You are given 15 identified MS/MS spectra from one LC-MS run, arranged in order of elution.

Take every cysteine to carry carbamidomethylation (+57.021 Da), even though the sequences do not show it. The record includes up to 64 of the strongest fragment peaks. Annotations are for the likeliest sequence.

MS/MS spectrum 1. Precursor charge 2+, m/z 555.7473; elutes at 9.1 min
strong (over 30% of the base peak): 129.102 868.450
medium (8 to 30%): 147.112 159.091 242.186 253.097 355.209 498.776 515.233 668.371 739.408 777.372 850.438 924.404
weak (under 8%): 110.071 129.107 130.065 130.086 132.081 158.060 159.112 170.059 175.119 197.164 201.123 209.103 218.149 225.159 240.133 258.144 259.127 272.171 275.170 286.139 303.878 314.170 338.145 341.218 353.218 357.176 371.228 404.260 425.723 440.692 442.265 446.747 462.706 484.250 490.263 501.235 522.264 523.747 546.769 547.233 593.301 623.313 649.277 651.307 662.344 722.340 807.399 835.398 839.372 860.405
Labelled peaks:
m/z 147.112: y1
m/z 404.260: y3
m/z 662.344: y5
m/z 777.372: y6
m/z 924.404: y7
m/z 462.706: y7++
m/z 129.102: y1-H2O
m/z 130.086: y1-NH3
m/z 860.405: y7-CH4SO
m/z 523.747: parent-CH4SO++
m/z 547.233: parent-NH3++
m/z 159.091: imm W
Leading candidate: WM(+15.99)DEETRK (90%)
Error: -1.0 ppm
Backbone bonds with an ion: 5 of 7
Protein match: Endothelin-converting enzyme 1 (ECE1, P42892)
Order not fixed by the main ion series: T6-R7
Probably mixed in: LKEAIAEHAK/2 at m/z 555.32, with y2 218.149, b2 242.186, y3 355.209, b3 371.228, b4 442.265, y4 484.250, y6 668.371, y7 739.408, y8 868.450

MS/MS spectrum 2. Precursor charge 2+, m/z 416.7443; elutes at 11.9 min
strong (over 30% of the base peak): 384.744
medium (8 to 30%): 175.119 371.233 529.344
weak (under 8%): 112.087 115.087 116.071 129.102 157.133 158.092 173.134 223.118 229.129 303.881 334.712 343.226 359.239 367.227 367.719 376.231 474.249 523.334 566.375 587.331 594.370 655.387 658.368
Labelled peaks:
m/z 175.119: y1
m/z 359.239: y3
m/z 529.344: y5
m/z 343.226: y6++
m/z 474.249: b4
m/z 587.331: b5
m/z 658.368: b6
m/z 158.092: y1-NH3
m/z 229.129: y2-NH3
m/z 334.712: y6-NH3++
m/z 523.334: b5-CH4SO
m/z 594.370: b6-CH4SO
m/z 384.744: parent-CH4SO++
m/z 112.087: imm R-NH3
Leading candidate: M(+15.99)RGLLAR (90%)
Error: -1.0 ppm
Backbone bonds with an ion: 5 of 6
Protein match: Cytochrome c oxidase subunit 6C (COX6C, P09669)
Order not fixed by the main ion series: G3-L4

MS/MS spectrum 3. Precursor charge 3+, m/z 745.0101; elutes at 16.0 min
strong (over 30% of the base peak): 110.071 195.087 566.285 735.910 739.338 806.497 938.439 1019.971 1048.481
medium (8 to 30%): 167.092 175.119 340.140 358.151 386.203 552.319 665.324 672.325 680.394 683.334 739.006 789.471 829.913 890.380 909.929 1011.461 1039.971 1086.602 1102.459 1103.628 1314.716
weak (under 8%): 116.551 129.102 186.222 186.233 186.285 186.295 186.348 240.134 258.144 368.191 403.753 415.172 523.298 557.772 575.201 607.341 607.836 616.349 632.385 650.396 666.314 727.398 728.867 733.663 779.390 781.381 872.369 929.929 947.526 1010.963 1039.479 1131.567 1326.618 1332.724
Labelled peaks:
m/z 175.119: y1
m/z 523.298: y4
m/z 781.381: y6
m/z 1131.567: y9
m/z 566.285: y9++
m/z 672.325: y11++
m/z 728.867: y12++
m/z 779.390: y13++
m/z 829.913: y14++
m/z 909.929: y15++
m/z 938.439: y16++
m/z 1019.971: y17++
m/z 1048.481: y18++
m/z 195.087: b2
m/z 358.151: b3
m/z 415.172: b4
m/z 575.201: b5
m/z 890.380: b8
m/z 1102.459: b10
m/z 557.772: y9-NH3++
m/z 1326.618: y11-NH3
m/z 929.929: y16-NH3++
m/z 1010.963: y17-H2O++
m/z 1011.461: y17-NH3++
m/z 1039.479: y18-H2O++
m/z 1039.971: y18-NH3++
m/z 340.140: b3-H2O
m/z 872.369: b8-H2O
m/z 167.092: a2
m/z 739.006: parent-H2O+++
m/z 739.338: parent-NH3+++
m/z 110.071: imm H
Leading candidate: HGYGCTTLPDGHREEGKYR (99%)
Error: -2.0 ppm
Backbone bonds with an ion: 12 of 18
Protein match: Junctophilin-2 (JPH2, Q9BR39)
Order not fixed by the main ion series: P9-D10, G11-R13, G16-Y18

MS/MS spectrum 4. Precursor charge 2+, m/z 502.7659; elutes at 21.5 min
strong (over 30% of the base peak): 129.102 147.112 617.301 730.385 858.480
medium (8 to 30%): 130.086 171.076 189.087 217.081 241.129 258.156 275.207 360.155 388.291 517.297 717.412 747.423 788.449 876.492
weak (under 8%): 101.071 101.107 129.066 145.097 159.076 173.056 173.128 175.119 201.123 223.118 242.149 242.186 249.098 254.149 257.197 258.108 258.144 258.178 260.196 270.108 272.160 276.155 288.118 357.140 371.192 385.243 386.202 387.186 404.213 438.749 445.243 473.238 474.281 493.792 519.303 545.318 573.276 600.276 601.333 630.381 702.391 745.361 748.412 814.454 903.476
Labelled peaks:
m/z 147.112: y1
m/z 276.155: y2
m/z 404.213: y3
m/z 517.297: y4
m/z 630.381: y5
m/z 717.412: y6
m/z 788.449: y7
m/z 903.476: y8
m/z 217.081: b2
m/z 288.118: b3
m/z 129.102: y1-H2O
m/z 130.086: y1-NH3
m/z 258.144: y2-H2O
m/z 386.202: y3-H2O
m/z 387.186: y3-NH3
m/z 270.108: b3-H2O
m/z 357.140: b4-H2O
m/z 189.087: a2
m/z 254.149: int(ASI-H2O)
m/z 272.160: int(ASI)
m/z 371.192: int(LQE)
m/z 385.243: int(ASIL)
m/z 101.071: imm Q
m/z 101.107: imm K
Leading candidate: TDASILQEK (99%)
Error: -1.3 ppm
Backbone bonds with an ion: 8 of 8
Protein match: Dystrophin (DMD, P11532)
Order not fixed by the main ion series: none

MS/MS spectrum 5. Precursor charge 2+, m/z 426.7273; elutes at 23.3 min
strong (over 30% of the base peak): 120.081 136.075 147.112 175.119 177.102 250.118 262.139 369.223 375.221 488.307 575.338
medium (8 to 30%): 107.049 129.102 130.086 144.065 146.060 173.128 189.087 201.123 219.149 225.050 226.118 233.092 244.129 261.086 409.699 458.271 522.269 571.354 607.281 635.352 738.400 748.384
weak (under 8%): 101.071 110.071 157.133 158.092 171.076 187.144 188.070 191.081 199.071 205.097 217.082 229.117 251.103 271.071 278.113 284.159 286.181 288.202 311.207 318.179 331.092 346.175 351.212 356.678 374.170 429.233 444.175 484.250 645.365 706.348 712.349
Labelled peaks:
m/z 147.112: y1
m/z 262.139: y2
m/z 375.221: y3
m/z 488.307: y4
m/z 575.338: y5
m/z 738.400: y6
m/z 278.113: b2
m/z 129.102: y1-H2O
m/z 130.086: y1-NH3
m/z 244.129: y2-H2O
m/z 261.086: b2-NH3
m/z 250.118: a2
m/z 173.128: int(SL-CO)
m/z 201.123: int(SL)
m/z 229.117: int(ID)
m/z 233.092: int(YS-H2O)
m/z 251.103: int(YS)
m/z 429.233: int(SLID)
m/z 136.075: imm Y
Leading candidate: NYSLIDK (95%)
Error: +1.4 ppm
Backbone bonds with an ion: 6 of 6
Order not fixed by the main ion series: none

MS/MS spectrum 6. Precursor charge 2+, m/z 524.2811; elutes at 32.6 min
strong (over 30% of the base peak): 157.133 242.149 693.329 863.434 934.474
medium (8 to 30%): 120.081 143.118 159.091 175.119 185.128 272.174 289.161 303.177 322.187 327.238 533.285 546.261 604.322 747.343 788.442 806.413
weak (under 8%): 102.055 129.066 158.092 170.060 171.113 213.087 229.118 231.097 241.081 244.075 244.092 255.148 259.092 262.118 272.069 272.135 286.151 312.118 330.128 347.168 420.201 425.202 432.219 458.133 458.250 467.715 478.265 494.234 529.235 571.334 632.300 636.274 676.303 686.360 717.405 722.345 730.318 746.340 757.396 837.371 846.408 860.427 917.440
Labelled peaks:
m/z 175.119: y1
m/z 303.177: y2
m/z 432.219: y3
m/z 546.261: y4
m/z 693.329: y5
m/z 347.168: y5++
m/z 806.413: y6
m/z 863.434: y7
m/z 934.474: y8
m/z 185.128: b2
m/z 242.149: b3
m/z 158.092: y1-NH3
m/z 286.151: y2-NH3
m/z 529.235: y4-NH3
m/z 676.303: y5-NH3
m/z 846.408: y7-NH3
m/z 917.440: y8-NH3
m/z 157.133: a2
m/z 129.066: int(AG)
m/z 143.118: int(GL-CO)
m/z 171.113: int(GL)
m/z 244.092: int(NE)
m/z 262.118: int(FN)
m/z 102.055: imm E
m/z 120.081: imm F
Leading candidate: LAGLFNEQR (99%)
Error: -3.1 ppm
Backbone bonds with an ion: 8 of 8
Protein match: Hypoxia up-regulated protein 1 (HYOU1, Q9Y4L1)
Order not fixed by the main ion series: none

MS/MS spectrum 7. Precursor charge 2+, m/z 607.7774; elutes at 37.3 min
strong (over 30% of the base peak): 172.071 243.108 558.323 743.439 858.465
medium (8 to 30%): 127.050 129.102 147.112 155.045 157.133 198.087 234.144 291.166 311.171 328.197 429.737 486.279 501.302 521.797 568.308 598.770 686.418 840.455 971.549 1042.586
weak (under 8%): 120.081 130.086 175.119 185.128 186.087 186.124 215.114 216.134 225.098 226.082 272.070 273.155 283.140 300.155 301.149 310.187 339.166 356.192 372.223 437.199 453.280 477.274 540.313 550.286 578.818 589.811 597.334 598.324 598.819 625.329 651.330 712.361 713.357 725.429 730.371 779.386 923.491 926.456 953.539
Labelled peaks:
m/z 175.119: y1
m/z 437.199: y3
m/z 550.286: y4
m/z 651.330: y5
m/z 779.386: y6
m/z 926.456: y7
m/z 272.070: b2-NH3
m/z 598.770: parent-H2O++
m/z 120.081: imm F
Leading candidate: QCFQTIMMR (90%)
Error: -0.3 ppm
Backbone bonds with an ion: 6 of 8
Protein match: cGMP-dependent protein kinase 1 (PRKG1, Q13976)
Order not fixed by the main ion series: Q1-C2

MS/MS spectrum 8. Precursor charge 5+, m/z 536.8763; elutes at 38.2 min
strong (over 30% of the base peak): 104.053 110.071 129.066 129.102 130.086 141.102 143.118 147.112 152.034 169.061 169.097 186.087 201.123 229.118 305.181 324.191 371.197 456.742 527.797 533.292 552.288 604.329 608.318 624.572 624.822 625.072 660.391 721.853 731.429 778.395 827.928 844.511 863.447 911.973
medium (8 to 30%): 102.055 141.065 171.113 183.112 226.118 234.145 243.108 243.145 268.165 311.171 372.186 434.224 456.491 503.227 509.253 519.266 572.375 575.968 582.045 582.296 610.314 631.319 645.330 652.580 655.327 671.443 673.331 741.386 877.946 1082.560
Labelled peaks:
m/z 147.112: y1
m/z 234.145: y2
m/z 305.181: y3
m/z 434.224: y4
m/z 533.292: y5
m/z 604.329: y6
m/z 741.386: y7
m/z 371.197: y7++
m/z 509.253: y9++
m/z 721.853: y13++
m/z 778.395: y14++
m/z 519.266: y14+++
m/z 827.928: y15++
m/z 552.288: y15+++
m/z 863.447: y16++
m/z 575.968: y16+++
m/z 911.973: y17++
m/z 608.318: y17+++
m/z 186.087: b2
m/z 243.108: b3
m/z 129.102: y1-H2O
m/z 130.086: y1-NH3
m/z 169.061: b2-NH3
m/z 141.102: int(PA-CO)
m/z 143.118: int(GI-CO)
m/z 169.097: int(PA)
m/z 171.113: int(GI)
m/z 201.123: int(VE-CO)
m/z 229.118: int(VE)
m/z 243.145: int(NK)
m/z 268.165: int(PAV)
m/z 372.186: int(NKE)
m/z 503.227: int(MNKE)
m/z 102.055: imm E
m/z 104.053: imm M
m/z 110.071: imm H
Leading candidate: GQGIMNKEPAVIGRPDFEHAVEASK (99%)
Error: +0.5 ppm
Backbone bonds with an ion: 15 of 24
Protein match: Nebulette (NEBL, O76041)
Order not fixed by the main ion series: G1-Q2, I4-E8, G13-D16, F17-E18

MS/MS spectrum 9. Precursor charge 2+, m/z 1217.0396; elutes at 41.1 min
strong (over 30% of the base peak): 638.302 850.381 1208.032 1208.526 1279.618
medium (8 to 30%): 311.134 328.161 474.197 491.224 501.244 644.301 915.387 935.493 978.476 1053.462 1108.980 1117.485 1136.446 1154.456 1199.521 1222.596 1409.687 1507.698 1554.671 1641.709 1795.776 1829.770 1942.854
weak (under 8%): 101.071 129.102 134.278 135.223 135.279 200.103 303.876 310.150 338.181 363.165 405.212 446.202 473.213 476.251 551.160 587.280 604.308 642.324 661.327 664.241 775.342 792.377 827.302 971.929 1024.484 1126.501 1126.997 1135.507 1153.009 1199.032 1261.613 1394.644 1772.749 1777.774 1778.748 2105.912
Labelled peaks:
m/z 338.181: y2
m/z 501.244: y3
m/z 638.302: y4
m/z 850.381: y6
m/z 978.476: y7
m/z 1222.596: y9
m/z 1279.618: y10
m/z 1394.644: y11
m/z 1554.671: y12
m/z 1641.709: y13
m/z 1772.749: y14
m/z 1829.770: y15
m/z 915.387: y15++
m/z 1942.854: y16
m/z 971.929: y16++
m/z 2105.912: y17
m/z 1053.462: y17++
m/z 1117.485: y18++
m/z 1153.009: y19++
m/z 200.103: b2
m/z 328.161: b3
m/z 491.224: b4
m/z 604.308: b5
m/z 661.327: b6
m/z 1154.456: b10
m/z 1795.776: b16
m/z 1126.501: b19++
m/z 1261.613: y10-H2O
m/z 1108.980: y18-NH3++
m/z 310.150: b3-H2O
m/z 311.134: b3-NH3
m/z 473.213: b4-H2O
m/z 474.197: b4-NH3
m/z 587.280: b5-NH3
m/z 644.301: b6-NH3
m/z 775.342: b7-NH3
m/z 1136.446: b10-H2O
m/z 1777.774: b16-H2O
m/z 1778.748: b16-NH3
m/z 101.071: a1
m/z 1208.032: parent-H2O++
m/z 1208.526: parent-NH3++
m/z 363.165: int(AQY)
m/z 405.212: int(QYL)
m/z 476.251: int(AQYL)
m/z 1126.997: b19++ 13C
Leading candidate: QAQYLGMSCDGPFKPDHYRY (99%)
Error: -1.3 ppm
Backbone bonds with an ion: 17 of 19
Protein match: Adenosylhomocysteinase (AHCY, P23526)
Order not fixed by the main ion series: P12-F13, P15-D16

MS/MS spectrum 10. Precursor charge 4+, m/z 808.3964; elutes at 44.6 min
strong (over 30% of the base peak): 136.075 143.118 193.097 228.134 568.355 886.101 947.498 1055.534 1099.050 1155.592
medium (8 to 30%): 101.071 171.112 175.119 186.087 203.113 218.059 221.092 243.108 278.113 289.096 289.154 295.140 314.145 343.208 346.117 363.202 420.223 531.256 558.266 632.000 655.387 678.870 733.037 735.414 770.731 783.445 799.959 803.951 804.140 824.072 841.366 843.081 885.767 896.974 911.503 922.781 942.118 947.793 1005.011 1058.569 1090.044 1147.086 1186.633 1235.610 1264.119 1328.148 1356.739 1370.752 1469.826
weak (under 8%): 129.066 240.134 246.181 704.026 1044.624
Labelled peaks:
m/z 175.119: y1
m/z 343.208: y3
m/z 568.355: y5
m/z 655.387: y6
m/z 783.445: y7
m/z 911.503: y8
m/z 1058.569: y9
m/z 1186.633: y10
m/z 1356.739: y12
m/z 678.870: y12++
m/z 1469.826: y13
m/z 735.414: y13++
m/z 896.974: y16++
m/z 947.498: y17++
m/z 632.000: y17+++
m/z 1005.011: y18++
m/z 1055.534: y19++
m/z 704.026: y19+++
m/z 1099.050: y20++
m/z 733.037: y20+++
m/z 1155.592: y21++
m/z 770.731: y21+++
m/z 1235.610: y22++
m/z 824.072: y22+++
m/z 1264.119: y23++
m/z 843.081: y23+++
m/z 1328.148: y25++
m/z 885.767: y25+++
m/z 171.112: b2
m/z 228.134: b3
m/z 1090.044: y20-H2O++
m/z 1147.086: y21-NH3++
m/z 558.266: b6-H2O
m/z 143.118: a2
m/z 804.140: parent-NH3++++
m/z 129.066: int(GA)
m/z 186.087: int(GQ)
m/z 193.097: int(GY-CO)
m/z 218.059: int(GC)
m/z 221.092: int(GY)
m/z 243.108: int(GQG)
m/z 278.113: int(GYG)
m/z 289.096: int(AGC)
m/z 314.145: int(GQGA)
m/z 346.117: int(GAGC)
m/z 101.071: imm Q
m/z 136.075: imm Y
m/z 886.101: y25+++ 13C
Leading candidate: GIGYGQGAGCLSTDTGEHLGLQFQQSPKPAR (99%)
Error: -0.3 ppm
Backbone bonds with an ion: 21 of 30
Protein match: Cysteine and glycine-rich protein 3 (CSRP3, P50461)
Order not fixed by the main ion series: G1-I2, Y4-Q6, G7-A8, G16-H18, G20-L21, P27-K28, P29-A30

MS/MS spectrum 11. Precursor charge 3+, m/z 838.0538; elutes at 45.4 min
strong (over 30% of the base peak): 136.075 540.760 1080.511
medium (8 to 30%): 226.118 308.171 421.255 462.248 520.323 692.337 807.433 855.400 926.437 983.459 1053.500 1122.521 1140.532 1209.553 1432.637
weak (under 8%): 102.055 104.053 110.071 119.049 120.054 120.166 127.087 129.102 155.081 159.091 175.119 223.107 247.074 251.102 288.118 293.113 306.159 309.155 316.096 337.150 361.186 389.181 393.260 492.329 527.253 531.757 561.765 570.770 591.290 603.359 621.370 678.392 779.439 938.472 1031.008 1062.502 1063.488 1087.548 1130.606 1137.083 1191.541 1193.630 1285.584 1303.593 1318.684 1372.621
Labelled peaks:
m/z 175.119: y1
m/z 306.159: y2
m/z 462.248: y4
m/z 591.290: y5
m/z 692.337: y6
m/z 855.400: y7
m/z 926.437: y8
m/z 983.459: y9
m/z 1080.511: y10
m/z 540.760: y10++
m/z 1209.553: y11
m/z 1372.621: y12
m/z 308.171: b3
m/z 421.255: b4
m/z 520.323: b5
m/z 621.370: b6
m/z 678.392: b7
m/z 807.433: b8
m/z 938.472: b9
m/z 1053.500: b10
m/z 527.253: b10++
m/z 1140.532: b11
m/z 570.770: b11++
m/z 1303.593: b12
m/z 1432.637: b13
m/z 1062.502: y10-H2O
m/z 1063.488: y10-NH3
m/z 531.757: y10-H2O++
m/z 1191.541: y11-H2O
m/z 603.359: b6-H2O
m/z 1122.521: b11-H2O
m/z 561.765: b11-H2O++
m/z 1285.584: b12-H2O
m/z 393.260: a4
m/z 492.329: a5
m/z 779.439: a8
m/z 127.087: int(PG-CO)
m/z 155.081: int(PG)
m/z 223.107: int(SY-CO)
m/z 226.118: int(PGA)
m/z 247.074: int(MD)
m/z 251.102: int(SY)
m/z 288.118: int(TGE)
m/z 293.113: int(YE)
m/z 389.181: int(PGAY)
m/z 102.055: imm E
m/z 104.053: imm M
m/z 110.071: imm H
m/z 136.075: imm Y
Leading candidate: VAHIVTGEMDSYEPGAYTEGVMR (99%)
Error: -0.6 ppm
Backbone bonds with an ion: 19 of 22
Protein match: Catenin alpha-3 (CTNNA3, Q9UI47)
Order not fixed by the main ion series: V1-H3, G20-V21

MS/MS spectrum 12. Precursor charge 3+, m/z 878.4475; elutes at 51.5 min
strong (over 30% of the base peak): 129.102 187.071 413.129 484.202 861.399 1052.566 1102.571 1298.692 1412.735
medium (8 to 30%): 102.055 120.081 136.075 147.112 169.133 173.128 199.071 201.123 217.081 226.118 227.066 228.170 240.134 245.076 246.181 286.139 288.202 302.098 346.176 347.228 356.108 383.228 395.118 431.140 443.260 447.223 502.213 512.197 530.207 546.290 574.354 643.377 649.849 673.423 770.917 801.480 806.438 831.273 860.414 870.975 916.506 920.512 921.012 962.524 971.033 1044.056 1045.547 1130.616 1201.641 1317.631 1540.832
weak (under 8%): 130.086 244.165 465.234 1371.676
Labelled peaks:
m/z 147.112: y1
m/z 246.181: y2
m/z 347.228: y3
m/z 574.354: y5
m/z 673.423: y6
m/z 801.480: y7
m/z 916.506: y8
m/z 1045.547: y9
m/z 1102.571: y10
m/z 1201.641: y11
m/z 1298.692: y12
m/z 649.849: y12++
m/z 1412.735: y13
m/z 1540.832: y14
m/z 770.917: y14++
m/z 870.975: y16++
m/z 920.512: y17++
m/z 971.033: y18++
m/z 1052.566: y19++
m/z 1130.616: y21++
m/z 245.076: b2
m/z 431.140: b4
m/z 530.207: b5
m/z 129.102: y1-H2O
m/z 130.086: y1-NH3
m/z 228.170: y2-H2O
m/z 962.524: y18-NH3++
m/z 1044.056: y19-NH3++
m/z 227.066: b2-H2O
m/z 356.108: b3-H2O
m/z 413.129: b4-H2O
m/z 512.197: b5-H2O
m/z 1317.631: b12-H2O
m/z 102.055: a1
m/z 217.081: a2
m/z 502.213: a5
m/z 173.128: int(TV-CO)
m/z 187.071: int(EG)
m/z 201.123: int(TV)
m/z 286.139: int(EGV)
m/z 302.098: int(DEG)
m/z 443.260: int(TVKN)
m/z 465.234: int(YTVT)
m/z 136.075: imm Y
m/z 921.012: y17++ 13C
Leading candidate: EDEGVYTVTVKNPVGEDQVNLTVK (99%)
Error: -1.0 ppm
Backbone bonds with an ion: 20 of 23
Protein match: Myosin-binding protein C, cardiac-type (MYBPC3, Q14896)
Order not fixed by the main ion series: E1-D2, T9-V10, N20-L21

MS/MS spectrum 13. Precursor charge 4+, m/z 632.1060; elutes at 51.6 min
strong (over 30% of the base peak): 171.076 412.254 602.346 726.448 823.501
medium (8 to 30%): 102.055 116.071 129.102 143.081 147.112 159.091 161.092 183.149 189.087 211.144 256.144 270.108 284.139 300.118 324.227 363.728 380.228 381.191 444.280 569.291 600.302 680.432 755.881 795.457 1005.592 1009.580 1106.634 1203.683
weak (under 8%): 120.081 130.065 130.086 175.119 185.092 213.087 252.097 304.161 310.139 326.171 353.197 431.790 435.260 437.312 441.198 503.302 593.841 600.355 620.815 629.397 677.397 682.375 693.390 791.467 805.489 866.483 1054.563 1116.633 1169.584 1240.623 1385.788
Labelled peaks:
m/z 147.112: y1
m/z 444.280: y4
m/z 629.397: y6
m/z 726.448: y7
m/z 363.728: y7++
m/z 823.501: y8
m/z 412.254: y8++
m/z 1009.580: y9
m/z 1106.634: y10
m/z 1203.683: y11
m/z 602.346: y11++
m/z 189.087: b2
m/z 129.102: y1-H2O
m/z 130.086: y1-NH3
m/z 805.489: y8-H2O
m/z 171.076: b2-H2O
m/z 300.118: b3-H2O
m/z 161.092: a2
m/z 183.149: int(PI-CO)
m/z 185.092: int(DP-CO)
m/z 211.144: int(PI)
m/z 213.087: int(DP)
m/z 256.144: int(PW-CO)
m/z 284.139: int(PW)
m/z 310.139: int(DPP)
m/z 324.227: int(PIL)
m/z 326.171: int(DPI)
m/z 380.228: int(PPGK)
m/z 381.191: int(PPW)
m/z 437.312: int(PILI)
m/z 441.198: int(DPID)
m/z 680.432: int(PILIKD)
m/z 102.055: imm E
m/z 159.091: imm W
Leading candidate: STEPILIKDPIDPPWPPGKPTVK (90%)
Error: +0.3 ppm
Backbone bonds with an ion: 9 of 22
Protein match: Titin (TTN, Q8WZ42)
Order not fixed by the main ion series: S1-T2, E3-D12, G18-K19, P20-V22

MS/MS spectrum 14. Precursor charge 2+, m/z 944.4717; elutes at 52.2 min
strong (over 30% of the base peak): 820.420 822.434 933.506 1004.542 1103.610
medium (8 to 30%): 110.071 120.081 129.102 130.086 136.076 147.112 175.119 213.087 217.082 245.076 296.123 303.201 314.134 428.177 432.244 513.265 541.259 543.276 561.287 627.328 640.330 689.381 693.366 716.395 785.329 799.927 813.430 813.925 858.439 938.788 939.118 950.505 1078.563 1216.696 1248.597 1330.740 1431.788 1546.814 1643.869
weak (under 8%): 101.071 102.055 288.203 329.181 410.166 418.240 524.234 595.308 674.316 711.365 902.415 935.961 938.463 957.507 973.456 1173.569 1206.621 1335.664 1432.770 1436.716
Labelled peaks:
m/z 147.112: y1
m/z 303.201: y3
m/z 432.244: y4
m/z 561.287: y5
m/z 689.381: y6
m/z 820.420: y7
m/z 933.506: y8
m/z 1004.542: y9
m/z 1103.610: y10
m/z 1216.696: y11
m/z 1330.740: y12
m/z 1431.788: y13
m/z 716.395: y13++
m/z 1546.814: y14
m/z 1643.869: y15
m/z 822.434: y15++
m/z 245.076: b2
m/z 785.329: b7
m/z 129.102: y1-H2O
m/z 130.086: y1-NH3
m/z 543.276: y5-H2O
m/z 813.430: y15-H2O++
m/z 813.925: y15-NH3++
m/z 217.082: a2
m/z 314.134: a3
m/z 935.961: parent-NH3++
m/z 213.087: int(PD)
m/z 329.181: int(TNL)
m/z 428.177: int(PDTN)
m/z 541.259: int(PDTNL)
m/z 640.330: int(PDTNLV)
m/z 102.055: imm E
Leading candidate: DEPDTNLVALMKEEGVK (99%)
Error: -0.4 ppm
Backbone bonds with an ion: 14 of 16
Protein match: Activator of 90 kDa heat shock protein ATPase homolog 1 (AHSA1, O95433)
Order not fixed by the main ion series: D1-E2, G15-V16

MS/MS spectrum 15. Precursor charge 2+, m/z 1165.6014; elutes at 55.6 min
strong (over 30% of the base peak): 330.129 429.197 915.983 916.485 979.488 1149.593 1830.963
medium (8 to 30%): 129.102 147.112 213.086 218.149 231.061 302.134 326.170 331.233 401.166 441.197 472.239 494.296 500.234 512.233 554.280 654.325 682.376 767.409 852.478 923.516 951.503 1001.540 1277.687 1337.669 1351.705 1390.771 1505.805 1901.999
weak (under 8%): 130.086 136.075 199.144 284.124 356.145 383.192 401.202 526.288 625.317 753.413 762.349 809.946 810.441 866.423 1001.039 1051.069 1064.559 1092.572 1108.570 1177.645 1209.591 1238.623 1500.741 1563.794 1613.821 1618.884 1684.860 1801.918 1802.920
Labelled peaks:
m/z 147.112: y1
m/z 218.149: y2
m/z 331.233: y3
m/z 494.296: y4
m/z 654.325: y5
m/z 767.409: y6
m/z 979.488: y8
m/z 1092.572: y9
m/z 1149.593: y10
m/z 1277.687: y11
m/z 1390.771: y12
m/z 1505.805: y13
m/z 1618.884: y14
m/z 809.946: y14++
m/z 1830.963: y16
m/z 915.983: y16++
m/z 1901.999: y17
m/z 951.503: y17++
m/z 1001.039: y18++
m/z 231.061: b2
m/z 330.129: b3
m/z 429.197: b4
m/z 500.234: b5
m/z 1238.623: b12
m/z 1351.705: b13
m/z 1563.794: b15
m/z 129.102: y1-H2O
m/z 130.086: y1-NH3
m/z 302.134: a3
m/z 401.202: a4
m/z 472.239: a5
m/z 199.144: int(VV)
m/z 213.086: int(PD)
m/z 284.124: int(APD)
m/z 326.170: int(PDL)
m/z 383.192: int(VAPD)
m/z 441.197: int(PDLD)
m/z 554.280: int(PDLDL)
m/z 682.376: int(PDLDLK)
m/z 762.349: int(PDLCYL)
m/z 136.075: imm Y
m/z 810.441: y14++ 13C
m/z 916.485: y16++ 13C
m/z 1001.540: y18++ 13C
Leading candidate: DDVVAPDLDLKGLPDLCYLAK (99%)
Error: +0.3 ppm
Backbone bonds with an ion: 17 of 20
Protein match: Titin (TTN, Q8WZ42)
Order not fixed by the main ion series: P6-D7, P14-D15

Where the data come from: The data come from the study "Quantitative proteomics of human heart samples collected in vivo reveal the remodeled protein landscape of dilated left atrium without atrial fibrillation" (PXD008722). Source species: Homo sapiens. Experimental condition: material: right atrium biopsy; clinical group: mitral valve regurgitation; fraction: 12. Protease: trypsin. MS2 spectra: HCD, acquired on Q Exactive.